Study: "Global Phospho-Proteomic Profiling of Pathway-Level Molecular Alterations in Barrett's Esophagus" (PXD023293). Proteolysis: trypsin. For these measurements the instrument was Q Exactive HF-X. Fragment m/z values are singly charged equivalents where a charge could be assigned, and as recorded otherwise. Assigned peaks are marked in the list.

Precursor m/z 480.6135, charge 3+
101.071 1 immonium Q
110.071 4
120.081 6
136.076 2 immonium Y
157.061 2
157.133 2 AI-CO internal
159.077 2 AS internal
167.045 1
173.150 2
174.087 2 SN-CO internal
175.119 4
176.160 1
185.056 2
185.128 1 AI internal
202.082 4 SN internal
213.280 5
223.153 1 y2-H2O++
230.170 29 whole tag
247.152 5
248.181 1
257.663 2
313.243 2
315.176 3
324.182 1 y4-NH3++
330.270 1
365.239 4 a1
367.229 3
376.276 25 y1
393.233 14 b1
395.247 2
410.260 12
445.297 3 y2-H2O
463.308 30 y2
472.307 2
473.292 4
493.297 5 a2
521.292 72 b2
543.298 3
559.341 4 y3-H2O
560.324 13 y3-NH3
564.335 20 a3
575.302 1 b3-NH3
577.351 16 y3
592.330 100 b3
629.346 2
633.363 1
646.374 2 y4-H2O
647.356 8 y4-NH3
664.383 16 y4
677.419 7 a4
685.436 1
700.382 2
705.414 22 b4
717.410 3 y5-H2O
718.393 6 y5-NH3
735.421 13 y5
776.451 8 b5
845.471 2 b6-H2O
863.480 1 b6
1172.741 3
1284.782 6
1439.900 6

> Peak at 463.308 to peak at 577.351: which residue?
Gap 114.043: asparagine (N), residue mass 114.043.

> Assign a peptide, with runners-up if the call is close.
(tmt)-YQAIASNSK(tmt)
Confidence: near certain, 99%

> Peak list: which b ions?
b1, b2, b3, b4, b5 and b6.